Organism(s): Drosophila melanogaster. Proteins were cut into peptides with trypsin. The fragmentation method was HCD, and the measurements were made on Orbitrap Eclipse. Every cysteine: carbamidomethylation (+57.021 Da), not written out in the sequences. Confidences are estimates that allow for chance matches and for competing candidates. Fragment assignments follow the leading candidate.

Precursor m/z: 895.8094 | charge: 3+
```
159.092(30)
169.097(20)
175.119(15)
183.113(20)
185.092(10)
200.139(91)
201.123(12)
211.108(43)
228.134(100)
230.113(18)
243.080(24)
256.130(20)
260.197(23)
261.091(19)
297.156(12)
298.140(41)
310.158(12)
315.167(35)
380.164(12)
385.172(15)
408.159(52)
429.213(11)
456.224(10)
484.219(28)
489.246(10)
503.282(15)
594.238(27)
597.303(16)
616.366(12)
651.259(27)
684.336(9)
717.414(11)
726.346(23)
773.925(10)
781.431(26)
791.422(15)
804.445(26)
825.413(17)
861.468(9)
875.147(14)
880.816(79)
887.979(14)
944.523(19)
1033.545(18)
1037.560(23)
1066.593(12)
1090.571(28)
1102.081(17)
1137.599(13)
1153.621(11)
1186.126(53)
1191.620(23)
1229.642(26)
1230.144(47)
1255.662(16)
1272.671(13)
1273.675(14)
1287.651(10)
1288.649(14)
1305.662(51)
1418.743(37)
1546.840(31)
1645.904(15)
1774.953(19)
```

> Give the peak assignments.
260.197 y2
503.282 y4
616.366 y5
717.414 y6
804.445 y7
1033.545 y9
1090.571 y10
1191.620 y11
1305.662 y12
1418.743 y13
1546.840 y14
773.925 y14 2+
1645.904 y15
1774.953 y16
887.979 y16 2+
944.523 y17 2+
1037.560 y18 2+
1102.081 y19 2+
1137.599 y20 2+
1186.126 y21 2+
1229.642 y22 2+
228.134 b2
315.167 b3
1287.651 y12-H2O
211.108 b2-NH3
297.156 b3-H2O
298.140 b3-NH3
200.139 a2
169.097 internal PA
183.113 internal LS-H2O
185.092 internal SP
201.123 internal LS
230.113 internal TQ
256.130 internal SPA
385.172 internal SPAE
429.213 internal EWI
484.219 internal PAEW
597.303 internal PAEWI
726.346 internal PAEWIE
159.092 immonium W
1230.144 y22 2+ 13C
1288.649 y12-H2O 13C

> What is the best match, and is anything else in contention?
  NLSPAEWIEVKINTGTQSTLQDLK (firm)

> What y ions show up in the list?
y2, y4, y5, y6, y7, y9, y10, y11, y12, y13, y14, y15, y16, y17, y18, y19, y20, y21 and y22.

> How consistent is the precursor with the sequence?
Error in ppm: +1.6 (calculated m/z 895.8080).

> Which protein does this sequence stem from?
Nuclear pore complex protein Nup160 homolog (Nup160, Q9VKJ3), residues 19 to 42.

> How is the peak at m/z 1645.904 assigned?
That's y15 at m/z 1645.904, in other words the last 15 residues (VKINTGTQSTLQDLK), charge 1+.